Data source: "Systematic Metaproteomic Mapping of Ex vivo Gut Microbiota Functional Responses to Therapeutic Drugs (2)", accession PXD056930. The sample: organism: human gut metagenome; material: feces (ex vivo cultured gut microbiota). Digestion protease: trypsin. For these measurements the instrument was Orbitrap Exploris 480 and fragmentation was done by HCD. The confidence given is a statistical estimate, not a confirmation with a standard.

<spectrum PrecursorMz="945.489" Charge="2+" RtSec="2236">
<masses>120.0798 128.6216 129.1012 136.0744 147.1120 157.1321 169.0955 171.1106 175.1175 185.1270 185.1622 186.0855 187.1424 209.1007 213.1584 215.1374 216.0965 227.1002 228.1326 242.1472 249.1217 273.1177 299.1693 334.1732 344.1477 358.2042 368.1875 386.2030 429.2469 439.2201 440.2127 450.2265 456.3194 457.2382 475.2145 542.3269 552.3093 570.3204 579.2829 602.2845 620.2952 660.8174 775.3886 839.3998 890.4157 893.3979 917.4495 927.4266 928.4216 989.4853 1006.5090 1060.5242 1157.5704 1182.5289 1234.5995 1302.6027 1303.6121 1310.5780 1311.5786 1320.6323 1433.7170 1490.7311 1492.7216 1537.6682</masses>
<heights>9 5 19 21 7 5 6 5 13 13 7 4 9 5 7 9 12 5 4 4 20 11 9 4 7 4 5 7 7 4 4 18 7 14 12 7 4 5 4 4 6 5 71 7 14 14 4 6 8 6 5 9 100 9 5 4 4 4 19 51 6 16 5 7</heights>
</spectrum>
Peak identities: 136.0744 immonium Y, 157.1321 a2, 169.0955 int. PA, 171.1106 int. GI, 175.1175 y1, 185.1270 b2, 186.0855 int. QG, 216.0965 int. SQ, 273.1177 int. SQG, 299.1693 int. QGI, 334.1732 int. GIY, 386.2030 int. SQGI, 440.2127 b5-NH3, 450.2265 y4, 457.2382 b5, 542.3269 a6, 552.3093 b6-H2O, 570.3204 b6, 579.2829 y11++, 660.8174 y12++, 775.3886 y7, 890.4157 y8, 989.4853 y9, 1060.5242 y10, 1157.5704 y11, 1303.6121 y12-NH3, 1320.6323 y12, 1433.7170 y13, 1490.7311 y14
Top hit: IASQGIYPAVDPLDSTSR
Posterior probability: 0.99
Mods: none; Chemical formula: C82H132N22O29; Calculated mass: 1888.9531 Da; Matched intensity: 63%; Bond coverage: 11 of 17; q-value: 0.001; Precursor neutral mass: 1888.963 Da; Cleavage: one end was not made by the enzyme